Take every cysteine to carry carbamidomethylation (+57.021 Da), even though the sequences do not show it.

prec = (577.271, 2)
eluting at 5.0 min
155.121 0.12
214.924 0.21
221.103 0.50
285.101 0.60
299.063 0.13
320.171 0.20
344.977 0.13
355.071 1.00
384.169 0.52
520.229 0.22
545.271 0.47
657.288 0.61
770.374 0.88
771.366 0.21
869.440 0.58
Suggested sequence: M(ox)HVLHCQGR
Probability: 0.99
Mods: oxidation on M1
Molecular formula: C46H76N18O13S2
Theoretical neutral mass: 1152.5281 Da
Bonds covered: 4 of 8
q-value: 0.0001
Measured neutral mass: 1152.527 Da
Residues whose order the peaks leave open: M1-H2, C6-R9
Explained peaks:
- 520.229: y4
- 657.288: y5
- 770.374: y6
- 869.440: y7
- 285.101: b2
- 384.169: b3
- 221.103: b2-CH4SO
- 320.171: b3-CH4SO
- 545.271: precursor-CH4SO 2+

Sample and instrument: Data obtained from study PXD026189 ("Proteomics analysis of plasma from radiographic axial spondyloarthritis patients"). The origin of the sample is Homo sapiens. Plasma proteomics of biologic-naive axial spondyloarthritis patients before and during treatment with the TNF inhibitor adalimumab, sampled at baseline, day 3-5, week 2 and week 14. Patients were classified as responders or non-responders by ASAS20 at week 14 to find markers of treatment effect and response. Conditions of this sample: material: depleted plasma; treatment: adalimumab; clinical group: axial spondyloarthritis, responder. The protease used was trypsin. Measurements were performed with Q Exactive HF as the instrument.